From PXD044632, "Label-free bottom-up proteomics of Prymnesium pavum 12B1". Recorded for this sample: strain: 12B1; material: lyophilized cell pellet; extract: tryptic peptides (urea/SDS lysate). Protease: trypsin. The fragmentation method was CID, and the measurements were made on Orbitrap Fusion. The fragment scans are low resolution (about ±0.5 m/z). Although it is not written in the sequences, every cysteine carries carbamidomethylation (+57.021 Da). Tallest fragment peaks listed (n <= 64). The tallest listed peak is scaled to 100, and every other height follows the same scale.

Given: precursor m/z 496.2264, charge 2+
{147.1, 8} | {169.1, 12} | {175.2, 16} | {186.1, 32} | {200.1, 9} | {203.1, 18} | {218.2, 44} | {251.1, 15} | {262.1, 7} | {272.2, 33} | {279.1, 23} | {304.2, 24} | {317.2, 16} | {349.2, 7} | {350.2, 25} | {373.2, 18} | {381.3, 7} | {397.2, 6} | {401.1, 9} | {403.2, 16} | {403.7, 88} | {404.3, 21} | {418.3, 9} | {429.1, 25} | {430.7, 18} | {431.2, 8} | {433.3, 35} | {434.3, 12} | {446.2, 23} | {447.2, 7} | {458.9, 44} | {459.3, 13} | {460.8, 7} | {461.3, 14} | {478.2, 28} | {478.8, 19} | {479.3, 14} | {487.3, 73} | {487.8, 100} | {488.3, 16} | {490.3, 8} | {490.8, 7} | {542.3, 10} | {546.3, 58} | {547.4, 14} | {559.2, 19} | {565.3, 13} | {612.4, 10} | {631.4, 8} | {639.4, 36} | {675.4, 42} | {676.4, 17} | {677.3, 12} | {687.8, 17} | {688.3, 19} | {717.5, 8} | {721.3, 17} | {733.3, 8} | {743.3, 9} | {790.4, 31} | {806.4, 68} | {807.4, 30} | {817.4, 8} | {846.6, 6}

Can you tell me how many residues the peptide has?
Number of residues: 8.

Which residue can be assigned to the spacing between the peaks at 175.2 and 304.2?
The difference is 129.0, which corresponds to glutamate (E), residue mass 129.0.

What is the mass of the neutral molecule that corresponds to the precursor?
Take the m/z, subtract 1.00728, multiply what remains by 2, and you get 990.438 Da.

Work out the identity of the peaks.
175.2 is y1 +R | 304.2 is y2 +E | 433.3 is y3 +E | 546.3 is y4 +L | 675.4 is y5 +E | 806.4 is y6 +M | 403.7 is y6++ | 460.8 is y7++ +N | 186.1 is b2 +AN | 317.2 is b3 +M | 446.2 is b4 +E | 559.2 is b5 +L | 688.3 is b6 +E | 817.4 is b7 +E | 169.1 is b2-NH3 | 429.1 is b4-NH3 | 542.3 is b5-NH3 | 487.3 is prec-H2O++ | 434.3 is y3 isotope | 447.2 is b4 isotope | 547.4 is y4 isotope | 676.4 is y5 isotope | 807.4 is y6 isotope

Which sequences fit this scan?
ANMELEER
Estimated confidence: high

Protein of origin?
G-protein coupled receptors family 3 profile domain-containing protein (AB1Y20_019738, A0AB34JVB2), residues 274 to 281.

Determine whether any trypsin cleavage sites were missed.
None present.

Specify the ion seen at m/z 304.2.
Ion y2 is the peak at m/z 304.2: the last 2 residues (ER), charge 1+.

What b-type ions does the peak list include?
b2, b3, b4, b5, b6 and b7.